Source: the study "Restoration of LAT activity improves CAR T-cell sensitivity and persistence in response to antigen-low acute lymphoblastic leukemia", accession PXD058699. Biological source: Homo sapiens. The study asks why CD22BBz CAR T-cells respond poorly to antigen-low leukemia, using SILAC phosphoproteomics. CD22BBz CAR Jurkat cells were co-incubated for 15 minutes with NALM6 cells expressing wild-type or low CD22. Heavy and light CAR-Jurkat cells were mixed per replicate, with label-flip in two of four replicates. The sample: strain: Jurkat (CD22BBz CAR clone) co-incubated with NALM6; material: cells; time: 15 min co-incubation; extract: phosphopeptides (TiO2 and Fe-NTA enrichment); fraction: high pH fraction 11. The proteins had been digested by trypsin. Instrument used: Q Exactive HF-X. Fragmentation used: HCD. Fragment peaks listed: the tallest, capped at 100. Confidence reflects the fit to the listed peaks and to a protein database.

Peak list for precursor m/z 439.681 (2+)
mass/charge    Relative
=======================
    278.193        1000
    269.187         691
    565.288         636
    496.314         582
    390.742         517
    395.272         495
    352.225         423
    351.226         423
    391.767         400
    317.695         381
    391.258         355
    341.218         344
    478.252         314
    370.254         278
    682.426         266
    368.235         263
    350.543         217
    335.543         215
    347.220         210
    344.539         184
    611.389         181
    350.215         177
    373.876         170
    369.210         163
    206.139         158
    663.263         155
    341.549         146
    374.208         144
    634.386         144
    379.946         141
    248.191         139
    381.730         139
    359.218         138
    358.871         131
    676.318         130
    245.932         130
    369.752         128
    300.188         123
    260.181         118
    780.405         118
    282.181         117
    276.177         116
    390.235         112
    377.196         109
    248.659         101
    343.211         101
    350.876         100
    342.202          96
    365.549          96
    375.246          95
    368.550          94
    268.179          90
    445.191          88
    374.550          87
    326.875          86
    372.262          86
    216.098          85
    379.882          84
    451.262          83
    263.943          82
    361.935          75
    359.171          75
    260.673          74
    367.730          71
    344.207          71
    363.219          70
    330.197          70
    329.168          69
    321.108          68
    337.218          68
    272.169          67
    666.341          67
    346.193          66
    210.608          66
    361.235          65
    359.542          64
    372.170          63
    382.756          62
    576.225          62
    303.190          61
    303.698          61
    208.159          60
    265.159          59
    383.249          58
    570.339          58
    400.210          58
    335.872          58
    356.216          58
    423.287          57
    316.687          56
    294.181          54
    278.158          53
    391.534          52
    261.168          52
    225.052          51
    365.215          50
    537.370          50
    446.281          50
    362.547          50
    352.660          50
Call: NTSMS(ph)PR(+6)
Assignment confidence: 99%
Molecular formula: C24[13C]6H54N11O15PS; Intensity explained: 17%; Protein match: Ubiquitin-conjugating enzyme E2 J1 (UBE2J1, Q9Y385); Stretches of unproven order: N1-T2, P6-R7
Annotation:
b2	216.098
y2-H2O	260.181
y2-NH3	261.168
y2	278.193
y3	445.191
y4-H3PO4	478.252
y5-H3PO4	565.288
y4	576.225
y5	663.263
y6-H3PO4	666.341